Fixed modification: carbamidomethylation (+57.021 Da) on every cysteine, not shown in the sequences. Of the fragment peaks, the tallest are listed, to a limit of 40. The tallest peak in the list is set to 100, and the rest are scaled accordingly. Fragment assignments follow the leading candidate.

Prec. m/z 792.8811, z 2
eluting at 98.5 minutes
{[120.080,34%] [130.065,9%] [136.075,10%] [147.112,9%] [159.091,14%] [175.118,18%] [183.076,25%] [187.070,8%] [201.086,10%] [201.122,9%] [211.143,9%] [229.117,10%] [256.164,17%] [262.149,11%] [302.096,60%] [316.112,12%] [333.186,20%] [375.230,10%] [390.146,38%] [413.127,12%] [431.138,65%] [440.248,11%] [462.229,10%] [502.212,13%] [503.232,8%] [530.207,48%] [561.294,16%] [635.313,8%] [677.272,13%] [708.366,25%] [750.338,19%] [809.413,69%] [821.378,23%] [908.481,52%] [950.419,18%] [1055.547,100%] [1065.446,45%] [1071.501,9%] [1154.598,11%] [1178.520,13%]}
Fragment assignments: 175.118 -> y1 +R, 333.186 -> y3 +SA, 462.229 -> y4 +E, 561.294 -> y5 +V, 708.366 -> y6 +F, 809.413 -> y7 +T, 908.481 -> y8 +V, 1055.547 -> y9 +F, 201.086 -> b2 +[Acetyl]-SA, 316.112 -> b3 +D, 431.138 -> b4 +D, 530.207 -> b5 +V, 677.272 -> b6 +F, 183.076 -> b2-18, 413.127 -> b4-18, 502.212 -> a5, 187.070 -> internal AD, 201.122 -> internal VT, 229.117 -> internal VE, 302.096 -> internal ADD, 120.080 -> imm. F
Proposed sequence: [Acetyl]-SADDVFVTFVESAR
Chance of being right: 99%
Modifications: acetylation on the N-terminus
Elemental formula: C70H105N17O25
Intensity explained: 68%
Bonds covered: 11 of 13
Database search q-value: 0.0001
Measured neutral mass: 1583.748 Da
Likely also present: CFVLDEADEMLSR [z=2] - 262.149 -> y2, 375.230 -> y3, 635.313 -> y5, 750.338 -> y6, 821.378 -> y7, 950.419 -> y8, 1065.446 -> y9

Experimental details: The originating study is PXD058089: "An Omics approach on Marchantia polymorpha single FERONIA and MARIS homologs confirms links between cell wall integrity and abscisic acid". Taxonomy: Marchantia polymorpha. Experimental condition: run type: fraction series; material: thallus with rhizoids; pooled conditions: Tak-1, Tak-2, Mpfer-1, Mpmri-1; extract: strong cation exchange fractionation; fraction: SCX fraction 5. Proteins were subjected to digestion with trypsin. Spectra were recorded on Q Exactive Plus using HCD fragmentation.